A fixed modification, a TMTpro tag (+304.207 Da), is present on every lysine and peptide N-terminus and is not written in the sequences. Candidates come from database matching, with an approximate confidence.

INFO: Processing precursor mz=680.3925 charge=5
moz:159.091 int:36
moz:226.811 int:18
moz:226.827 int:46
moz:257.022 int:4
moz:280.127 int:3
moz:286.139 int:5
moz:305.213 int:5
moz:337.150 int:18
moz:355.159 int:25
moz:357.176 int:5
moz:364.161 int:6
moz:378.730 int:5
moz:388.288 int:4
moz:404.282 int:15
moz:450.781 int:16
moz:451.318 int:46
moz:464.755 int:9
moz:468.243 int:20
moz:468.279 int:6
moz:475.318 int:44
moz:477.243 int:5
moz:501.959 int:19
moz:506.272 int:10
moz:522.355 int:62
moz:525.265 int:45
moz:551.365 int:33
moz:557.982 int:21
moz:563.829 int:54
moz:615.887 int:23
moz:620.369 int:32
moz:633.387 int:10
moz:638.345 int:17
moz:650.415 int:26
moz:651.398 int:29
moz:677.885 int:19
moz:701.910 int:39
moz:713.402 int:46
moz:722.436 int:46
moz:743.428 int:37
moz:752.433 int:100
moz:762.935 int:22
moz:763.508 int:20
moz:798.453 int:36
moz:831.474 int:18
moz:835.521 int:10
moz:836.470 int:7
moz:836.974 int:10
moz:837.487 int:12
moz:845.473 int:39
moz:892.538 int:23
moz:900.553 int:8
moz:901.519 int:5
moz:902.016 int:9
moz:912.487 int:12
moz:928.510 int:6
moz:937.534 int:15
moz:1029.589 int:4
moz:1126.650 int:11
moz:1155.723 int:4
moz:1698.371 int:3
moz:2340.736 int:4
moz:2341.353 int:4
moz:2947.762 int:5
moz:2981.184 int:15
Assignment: VAPPKEGDTWLAVADLPEHLQAK (99%)
PTMs: only the fixed ones
Chemical formula: C137[13C]21H252N32[15N]6O43
Calculated monoisotopic mass: 3396.9227 Da
Share of listed intensity explained: 63%
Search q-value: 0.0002
Order taken from the database: P3-K5, G7-D8, H19-L20
Peaks accounted for: y1 (451.318) | y2 (522.355) | y3 (650.415) | y5 (900.553) | y5²⁺ (450.781) | y6 (1029.589) | y7 (1126.650) | y7²⁺ (563.829) | y8²⁺ (620.369) | y9²⁺ (677.885) | y10²⁺ (713.402) | y11²⁺ (762.935) | y12²⁺ (798.453) | b1 (404.282) | b2 (475.318) | b5²⁺ (551.365) | b6²⁺ (615.887) | b8²⁺ (701.910) | b9²⁺ (752.433) | b10²⁺ (845.473) | b11²⁺ (902.016) | b12²⁺ (937.534) | y3-NH3 (633.387) | b9-H2O²⁺ (743.428) | b10-H2O²⁺ (836.470) | int. VAD (286.139) | int. AVAD (357.176) | int. PEH (364.161) | int. LPEH (477.243) | immonium W (159.091) | intact tag (305.213) | b10-H2O²⁺ iso1 (836.974)

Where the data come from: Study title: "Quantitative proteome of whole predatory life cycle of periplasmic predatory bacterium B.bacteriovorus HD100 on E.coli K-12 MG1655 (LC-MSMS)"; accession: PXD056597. The material is from Bdellovibrio bacteriovorus HD100. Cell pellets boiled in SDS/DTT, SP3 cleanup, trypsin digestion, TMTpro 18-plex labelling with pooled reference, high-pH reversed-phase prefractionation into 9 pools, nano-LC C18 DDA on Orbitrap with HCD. Sample conditions: strain: HD100 and K-12 MG1655; material: cell pellet; genotype: wild type; medium: Ca/HEPES buffer. Protease used: trypsin. Instrument = Orbitrap Fusion Lumos.